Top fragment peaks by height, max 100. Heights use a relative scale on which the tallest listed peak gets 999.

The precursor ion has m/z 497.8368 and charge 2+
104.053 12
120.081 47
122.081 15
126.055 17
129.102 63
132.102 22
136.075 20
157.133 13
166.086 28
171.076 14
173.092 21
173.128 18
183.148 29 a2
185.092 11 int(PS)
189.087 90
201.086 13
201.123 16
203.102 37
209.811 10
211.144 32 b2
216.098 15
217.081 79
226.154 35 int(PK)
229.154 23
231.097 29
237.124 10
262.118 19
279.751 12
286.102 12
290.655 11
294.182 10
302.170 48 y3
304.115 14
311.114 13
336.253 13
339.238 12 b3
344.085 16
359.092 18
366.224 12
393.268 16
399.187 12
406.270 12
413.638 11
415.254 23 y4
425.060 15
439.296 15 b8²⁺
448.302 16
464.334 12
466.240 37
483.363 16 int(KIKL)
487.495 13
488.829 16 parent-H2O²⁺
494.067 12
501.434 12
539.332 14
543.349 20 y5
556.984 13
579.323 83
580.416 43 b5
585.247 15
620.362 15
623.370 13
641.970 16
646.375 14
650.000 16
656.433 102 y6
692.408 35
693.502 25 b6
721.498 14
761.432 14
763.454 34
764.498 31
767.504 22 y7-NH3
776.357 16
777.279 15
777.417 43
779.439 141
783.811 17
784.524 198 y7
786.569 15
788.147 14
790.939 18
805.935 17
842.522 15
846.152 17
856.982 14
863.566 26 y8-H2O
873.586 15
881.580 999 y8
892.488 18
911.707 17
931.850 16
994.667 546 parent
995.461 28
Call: IPKIKLPSV
Estimated probability: 0.99
Elemental formula: C48H87N11O11 | Matched intensity: 57% | Source protein: DNA ligase 1 (LIG1, P18858) | Protein's organism: Homo sapiens | Precursor neutral mass: 993.659 Da | Residues whose order the peaks leave open: P7-S8

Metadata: Taxon: Homo sapiens. Conditions of this sample: strain: C8166; material: T cell line cells; treatment: HIV-1 IIIB infection; extract: HLA class I-bound peptides (W6/32 immunoprecipitation). The peptides under study were measured in the absence of a protease digestion step. The measurements were made on Orbitrap Fusion Lumos.